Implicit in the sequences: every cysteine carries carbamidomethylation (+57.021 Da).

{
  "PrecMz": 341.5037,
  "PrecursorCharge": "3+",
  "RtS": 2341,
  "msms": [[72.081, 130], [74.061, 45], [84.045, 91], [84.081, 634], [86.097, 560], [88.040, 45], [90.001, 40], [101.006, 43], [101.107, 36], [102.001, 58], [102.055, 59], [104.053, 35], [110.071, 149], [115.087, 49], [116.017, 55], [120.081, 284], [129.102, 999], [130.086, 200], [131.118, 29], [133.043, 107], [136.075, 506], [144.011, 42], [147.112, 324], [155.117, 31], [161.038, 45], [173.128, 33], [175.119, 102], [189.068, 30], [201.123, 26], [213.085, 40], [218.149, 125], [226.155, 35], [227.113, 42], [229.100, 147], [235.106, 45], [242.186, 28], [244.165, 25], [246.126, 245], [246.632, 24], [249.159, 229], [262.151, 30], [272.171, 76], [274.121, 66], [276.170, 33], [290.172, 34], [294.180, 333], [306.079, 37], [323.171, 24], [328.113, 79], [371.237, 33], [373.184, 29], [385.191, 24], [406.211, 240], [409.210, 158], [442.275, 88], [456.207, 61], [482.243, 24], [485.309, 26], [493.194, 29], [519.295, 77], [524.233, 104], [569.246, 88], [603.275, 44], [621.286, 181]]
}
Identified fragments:
| m/z | ion |
|---|---|
| 147.112 | y1 +K |
| 74.061 | y1²⁺ |
| 294.180 | y2 +F |
| 409.210 | y3 +D |
| 524.233 | y4 +N[+0.9840] |
| 621.286 | y5 +P |
| 274.121 | b2 +CI |
| 129.102 | y1-H2O |
| 130.086 | y1-NH3 |
| 276.170 | y2-H2O |
| 603.275 | y5-H2O |
| 385.191 | b3-NH3 |
| 482.243 | b4-NH3 |
| 133.043 | a1 |
| 246.126 | a2 |
| 328.113 | int. PN[+0.9840]D |
| 456.207 | int. KPN[+0.9840]D |
| 84.081 | imm K-NH3 |
| 86.097 | imm L/I |
| 88.040 | imm D |
| 101.107 | imm K |
| 120.081 | imm F |
Peptide: CIKPN[+0.9840]DFK - secure
Mods: deamidation on N5; Calculated mass: 1021.4903 Da; Precursor error: -1.0 ppm; Bond coverage: 6 of 7; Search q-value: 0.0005; Protein match: Unconventional myosin-Va (Myo5a, Q99104); Location: 660-667; Taxon: Mus musculus; Residues the ladder does not order: C1-I2

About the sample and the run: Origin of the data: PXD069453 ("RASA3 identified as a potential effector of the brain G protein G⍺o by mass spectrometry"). Taxonomy: Mus musculus. Sample details: material: whole brain lysate immunoprecipitate; treatment: anti-Gαo IP, GTPγS; dose: 100 µM nucleotide; extract: gel plug in-gel tryptic digest. Enzyme used for proteolysis: trypsin. Acquisition was done on Q Exactive Plus.